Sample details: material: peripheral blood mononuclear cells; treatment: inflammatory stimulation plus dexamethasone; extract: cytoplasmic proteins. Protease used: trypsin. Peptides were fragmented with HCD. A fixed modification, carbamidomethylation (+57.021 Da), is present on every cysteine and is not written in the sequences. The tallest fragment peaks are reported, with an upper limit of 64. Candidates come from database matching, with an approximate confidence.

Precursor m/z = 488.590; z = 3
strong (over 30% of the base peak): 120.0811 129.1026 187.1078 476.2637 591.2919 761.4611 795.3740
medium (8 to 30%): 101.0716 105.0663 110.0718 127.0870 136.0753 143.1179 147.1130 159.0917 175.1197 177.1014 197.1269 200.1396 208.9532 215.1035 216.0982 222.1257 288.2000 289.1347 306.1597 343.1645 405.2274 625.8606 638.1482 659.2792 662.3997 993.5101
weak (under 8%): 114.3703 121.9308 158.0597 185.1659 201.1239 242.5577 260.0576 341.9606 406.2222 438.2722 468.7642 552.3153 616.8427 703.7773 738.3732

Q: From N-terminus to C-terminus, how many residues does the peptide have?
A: Length: 13 residues.

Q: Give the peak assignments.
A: 175.1197: y1, 306.1597: y2, 405.2274: y3, 476.2637: y4, 591.2919: y5, 738.3732: y6, 795.3740: y7, 993.5101: y9, 215.1035: b2, 343.1645: b3, 289.1347: y2-NH3, 552.3153: b5-H2O, 187.1078: a2, 101.0716: Imm-Q, 120.0811: Imm-F

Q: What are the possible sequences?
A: DVQKVVGFDAVMR
Estimated confidence: 0.90